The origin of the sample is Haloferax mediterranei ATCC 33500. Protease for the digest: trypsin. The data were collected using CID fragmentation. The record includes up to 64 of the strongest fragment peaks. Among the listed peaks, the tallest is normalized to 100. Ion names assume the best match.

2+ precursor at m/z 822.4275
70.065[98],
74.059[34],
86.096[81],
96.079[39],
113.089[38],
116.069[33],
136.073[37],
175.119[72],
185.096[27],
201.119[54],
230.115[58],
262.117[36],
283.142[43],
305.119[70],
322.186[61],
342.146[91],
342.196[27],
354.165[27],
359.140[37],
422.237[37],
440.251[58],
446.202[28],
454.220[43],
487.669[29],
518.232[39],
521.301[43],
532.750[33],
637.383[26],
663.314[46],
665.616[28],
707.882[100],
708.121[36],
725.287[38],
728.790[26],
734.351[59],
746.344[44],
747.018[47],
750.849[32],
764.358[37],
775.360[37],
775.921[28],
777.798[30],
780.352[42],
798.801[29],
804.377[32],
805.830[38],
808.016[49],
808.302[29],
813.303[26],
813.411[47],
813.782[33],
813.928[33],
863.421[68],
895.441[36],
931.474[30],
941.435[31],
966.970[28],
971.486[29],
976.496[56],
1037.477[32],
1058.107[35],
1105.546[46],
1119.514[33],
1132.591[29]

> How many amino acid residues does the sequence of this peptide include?
Number of residues: 15.

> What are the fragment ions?
175.119  y1
322.186  y2
663.314  y5
764.358  y6
863.421  y7
976.496  y8
1105.546  y9
707.882  y12(2+)
230.115  b3
440.251  b5
746.344  y6-H2O
422.237  b5-H2O
521.301  b6-H2O
813.928  parent-NH3(2+)
70.065  imm. P
74.059  imm. T
86.096  imm. L/I

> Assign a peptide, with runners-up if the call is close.
AGTPLVEIVTEPDFR
Match confidence: very likely